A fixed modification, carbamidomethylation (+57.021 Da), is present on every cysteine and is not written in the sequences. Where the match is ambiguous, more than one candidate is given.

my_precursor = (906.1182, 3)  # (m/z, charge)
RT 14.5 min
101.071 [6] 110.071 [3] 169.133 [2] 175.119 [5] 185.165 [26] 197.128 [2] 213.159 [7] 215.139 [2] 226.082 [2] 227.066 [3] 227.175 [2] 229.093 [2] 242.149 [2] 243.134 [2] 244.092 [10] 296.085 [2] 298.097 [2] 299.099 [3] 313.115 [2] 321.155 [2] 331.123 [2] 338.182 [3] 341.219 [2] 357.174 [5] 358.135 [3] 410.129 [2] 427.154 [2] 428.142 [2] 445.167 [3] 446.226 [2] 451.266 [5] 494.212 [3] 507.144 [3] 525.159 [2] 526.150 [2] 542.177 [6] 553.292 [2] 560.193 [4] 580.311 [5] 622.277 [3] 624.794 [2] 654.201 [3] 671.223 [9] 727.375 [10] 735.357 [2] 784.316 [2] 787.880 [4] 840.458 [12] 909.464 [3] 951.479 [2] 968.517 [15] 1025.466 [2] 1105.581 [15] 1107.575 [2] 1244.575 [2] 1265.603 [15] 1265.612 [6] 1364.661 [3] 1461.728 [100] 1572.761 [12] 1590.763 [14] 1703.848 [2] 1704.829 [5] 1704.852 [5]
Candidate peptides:
- VIQDSNNELLEPVCHQLFELYR (secure, 99%)
Monoisotopic mass: 2715.3327 Da
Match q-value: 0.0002
Neutral mass: 2715.333 Da
Assigned peaks: 101.071 (Q immonium), 110.071 (H immonium), 169.133 (int(PV-CO)), 175.119 (y1), 185.165 (a2), 197.128 (int(PV)), 213.159 (b2), 215.139 (int(EL-CO)), 227.175 (int(LL)), 229.093 (int(NN)), 242.149 (int(IQ)), 243.134 (int(EL)), 244.092 (int(QD)), 298.097 (int(CH)), 313.115 (int(QDS-H2O)), 321.155 (y2-NH3), 331.123 (int(QDS)), 338.182 (y2), 341.219 (b3), 357.174 (int(IQD)), 358.135 (int(NNE)), 445.167 (int(QDSN)), 451.266 (y3), 553.292 (y8++), 580.311 (y4), 622.277 (int(PVCHQ)), 624.794 (y9-NH3++), 727.375 (y5), 735.357 (int(PVCHQL)), 840.458 (y6), 951.479 (y7-NH3), 968.517 (y7), 1105.581 (y8), 1265.612 (y9), 1364.661 (y10), 1461.728 (y11), 1572.761 (y12-H2O), 1590.763 (y12), 1703.848 (y13)

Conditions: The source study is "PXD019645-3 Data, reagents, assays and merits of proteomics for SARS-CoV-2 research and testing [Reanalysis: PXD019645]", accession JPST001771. Sample details: material: cells. Peptides were produced with trypsin as the protease. What were the spectra measured on? Orbitrap Fusion Lumos.